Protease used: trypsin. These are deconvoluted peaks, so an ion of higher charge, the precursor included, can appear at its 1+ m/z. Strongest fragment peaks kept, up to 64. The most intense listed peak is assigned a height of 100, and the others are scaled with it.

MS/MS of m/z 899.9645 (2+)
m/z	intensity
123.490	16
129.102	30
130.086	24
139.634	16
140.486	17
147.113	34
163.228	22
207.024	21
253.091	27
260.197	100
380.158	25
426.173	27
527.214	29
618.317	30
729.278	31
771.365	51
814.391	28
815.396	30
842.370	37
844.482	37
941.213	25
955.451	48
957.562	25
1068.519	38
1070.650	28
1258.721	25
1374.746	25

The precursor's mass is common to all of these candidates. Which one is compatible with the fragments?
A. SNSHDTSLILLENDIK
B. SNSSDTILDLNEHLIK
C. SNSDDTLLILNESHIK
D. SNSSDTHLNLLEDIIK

A = SNSHDTSLILLENDIK. Matched ions (b and y): 12 for A, 2 for B, 2 for C and 6 for D.

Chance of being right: 99%
Explained peaks: 129.102 y1-H2O, 130.086 y1-NH3, 147.113 y1, 253.091 int. HD, 260.197 y2, 426.173 b4, 618.317 y5, 729.278 b7, 842.370 b8, 844.482 y7, 955.451 b9, 957.562 y8, 1068.519 b10, 1070.650 y9, 1258.721 y11